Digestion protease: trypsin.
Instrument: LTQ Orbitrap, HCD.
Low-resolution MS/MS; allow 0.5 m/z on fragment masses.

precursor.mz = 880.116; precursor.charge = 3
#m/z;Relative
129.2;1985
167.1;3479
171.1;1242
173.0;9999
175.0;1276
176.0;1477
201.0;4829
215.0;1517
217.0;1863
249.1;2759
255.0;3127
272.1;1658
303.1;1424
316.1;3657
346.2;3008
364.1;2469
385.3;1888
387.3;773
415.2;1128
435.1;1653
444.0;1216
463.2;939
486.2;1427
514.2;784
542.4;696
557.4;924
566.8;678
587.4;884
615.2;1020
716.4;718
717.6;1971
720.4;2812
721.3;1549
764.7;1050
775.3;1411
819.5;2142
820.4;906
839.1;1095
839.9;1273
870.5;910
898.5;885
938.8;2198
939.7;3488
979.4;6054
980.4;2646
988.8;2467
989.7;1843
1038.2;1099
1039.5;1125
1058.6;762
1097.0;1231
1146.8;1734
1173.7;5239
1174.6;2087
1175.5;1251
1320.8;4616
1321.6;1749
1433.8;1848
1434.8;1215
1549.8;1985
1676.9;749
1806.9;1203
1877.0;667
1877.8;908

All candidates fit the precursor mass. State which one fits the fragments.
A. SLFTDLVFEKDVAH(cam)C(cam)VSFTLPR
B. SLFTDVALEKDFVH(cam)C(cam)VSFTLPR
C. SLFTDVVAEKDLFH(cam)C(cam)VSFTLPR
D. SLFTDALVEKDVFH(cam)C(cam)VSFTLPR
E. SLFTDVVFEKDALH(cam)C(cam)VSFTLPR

Answer: C, SLFTDVVAEKDLFH(cam)C(cam)VSFTLPR. b and y ions with a match: 11 for A, 12 for B, 20 for C, 12 for D and 14 for E.

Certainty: high
Matched peaks: 173.0 -> a2 | 175.0 -> y1 | 201.0 -> b2 | 272.1 -> y2 | 385.3 -> y3 | 587.4 -> y9^2 | 717.6 -> y11^2 | 720.4 -> y6 | 721.3 -> y6 iso1 | 764.7 -> y19^3 | 775.3 -> y12^2 | 819.5 -> y7 | 820.4 -> y7 iso1 | 839.1 -> y13^2 | 979.4 -> y8 | 980.4 -> y8 iso1 | 988.8 -> y16^2 | 1038.2 -> y17^2 | 1173.7 -> y9 | 1174.6 -> y9 iso1 | 1320.8 -> y10 | 1321.6 -> y10 iso1 | 1433.8 -> y11 | 1434.8 -> y11 iso1 | 1676.9 -> y13 | 1877.0 -> y15 | 1877.8 -> y15 iso1